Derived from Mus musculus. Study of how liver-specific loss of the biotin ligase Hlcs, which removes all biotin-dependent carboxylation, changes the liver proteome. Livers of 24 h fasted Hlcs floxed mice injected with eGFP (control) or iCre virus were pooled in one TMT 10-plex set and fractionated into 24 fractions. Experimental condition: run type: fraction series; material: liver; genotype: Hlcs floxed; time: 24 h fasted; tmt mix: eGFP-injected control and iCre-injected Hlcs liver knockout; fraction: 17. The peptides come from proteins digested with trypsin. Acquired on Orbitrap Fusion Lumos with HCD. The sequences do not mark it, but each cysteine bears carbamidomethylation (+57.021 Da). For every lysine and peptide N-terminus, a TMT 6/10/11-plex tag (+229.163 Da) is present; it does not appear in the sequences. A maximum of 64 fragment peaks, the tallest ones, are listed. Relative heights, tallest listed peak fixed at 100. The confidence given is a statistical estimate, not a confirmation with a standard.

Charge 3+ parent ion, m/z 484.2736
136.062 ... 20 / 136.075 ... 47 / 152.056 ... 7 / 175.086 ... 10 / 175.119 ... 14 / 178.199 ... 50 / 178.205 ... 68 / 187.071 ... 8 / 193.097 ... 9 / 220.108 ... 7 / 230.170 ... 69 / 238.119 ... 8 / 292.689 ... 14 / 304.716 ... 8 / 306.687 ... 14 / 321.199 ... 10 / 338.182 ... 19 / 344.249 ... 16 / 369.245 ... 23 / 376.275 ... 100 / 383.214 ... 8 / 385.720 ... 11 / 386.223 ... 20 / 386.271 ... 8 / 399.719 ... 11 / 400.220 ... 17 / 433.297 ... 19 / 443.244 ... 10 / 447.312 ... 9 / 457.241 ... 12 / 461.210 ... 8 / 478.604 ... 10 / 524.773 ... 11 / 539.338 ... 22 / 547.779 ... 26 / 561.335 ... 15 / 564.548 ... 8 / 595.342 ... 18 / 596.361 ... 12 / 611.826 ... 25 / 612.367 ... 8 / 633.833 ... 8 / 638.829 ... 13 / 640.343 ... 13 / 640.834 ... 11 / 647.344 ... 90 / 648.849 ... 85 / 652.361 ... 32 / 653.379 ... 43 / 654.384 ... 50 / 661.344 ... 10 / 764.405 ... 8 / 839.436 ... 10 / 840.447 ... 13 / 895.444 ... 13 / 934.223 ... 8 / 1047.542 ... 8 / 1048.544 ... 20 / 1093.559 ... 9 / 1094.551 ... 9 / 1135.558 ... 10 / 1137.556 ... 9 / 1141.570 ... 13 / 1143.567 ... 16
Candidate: RPEGEGGYK (99%)
Modifications: only the fixed ones
Molecular formula: C58[13C]8H105N15[15N]2O19
Calculated monoisotopic mass: 1449.7982 Da
Precursor error: +0.5 ppm
Cleavages seen: 6 of 8
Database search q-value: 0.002
Protein match: Cadherin-related family member 5 (Cdhr5, Q8VHF2)
Taxon: Mus musculus
Residues the ladder does not order: P2-E3, G4-E5
Fragment assignments: 376.275 (y1), 230.170 (tag ion), 136.075 (Y immonium), 653.379 (y4), 652.361 (b4-NH3), 539.338 (y2), 595.342 (b3-NH3), 306.687 (b3 2+), 895.444 (b7-NH3), 596.361 (y3), 399.719 (b5 2+), 386.271 (b1), 612.367 (b3)